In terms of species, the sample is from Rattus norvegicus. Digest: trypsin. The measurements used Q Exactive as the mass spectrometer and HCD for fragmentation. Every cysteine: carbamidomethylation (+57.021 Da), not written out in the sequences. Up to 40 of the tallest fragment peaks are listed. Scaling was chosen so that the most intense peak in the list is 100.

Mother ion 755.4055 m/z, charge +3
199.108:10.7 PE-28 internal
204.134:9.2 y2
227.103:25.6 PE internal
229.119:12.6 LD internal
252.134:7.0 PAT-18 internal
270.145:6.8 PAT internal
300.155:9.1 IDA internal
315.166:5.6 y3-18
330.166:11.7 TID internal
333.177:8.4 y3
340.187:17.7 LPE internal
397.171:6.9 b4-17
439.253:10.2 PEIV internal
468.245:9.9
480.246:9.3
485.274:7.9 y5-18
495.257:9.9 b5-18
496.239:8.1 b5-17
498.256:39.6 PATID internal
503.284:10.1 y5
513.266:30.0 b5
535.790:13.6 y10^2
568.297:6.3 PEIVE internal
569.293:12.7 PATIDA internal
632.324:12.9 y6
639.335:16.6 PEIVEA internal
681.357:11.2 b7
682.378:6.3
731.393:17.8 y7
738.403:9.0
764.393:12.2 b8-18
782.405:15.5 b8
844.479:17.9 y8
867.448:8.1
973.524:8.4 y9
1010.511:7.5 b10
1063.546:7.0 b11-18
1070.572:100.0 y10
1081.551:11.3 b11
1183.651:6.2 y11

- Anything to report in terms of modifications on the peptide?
  No, there is none to report.

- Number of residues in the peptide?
  The peptide is 22 residues long.

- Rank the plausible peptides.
  QLDGVPATIDALPEIVEAVEGK
Probability correct: 99%

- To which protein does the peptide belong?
  2-Hydroxyacid oxidase 1 (Hao1, B0BNF9), residues 264 to 285.

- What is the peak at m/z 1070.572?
  It is y10 at m/z 1070.572: the last 10 residues (PEIVEAVEGK), charge 1+.

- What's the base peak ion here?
  The peak at m/z 1070.572 is assigned to y10, which represents the last 10 residues (PEIVEAVEGK), charge 1+.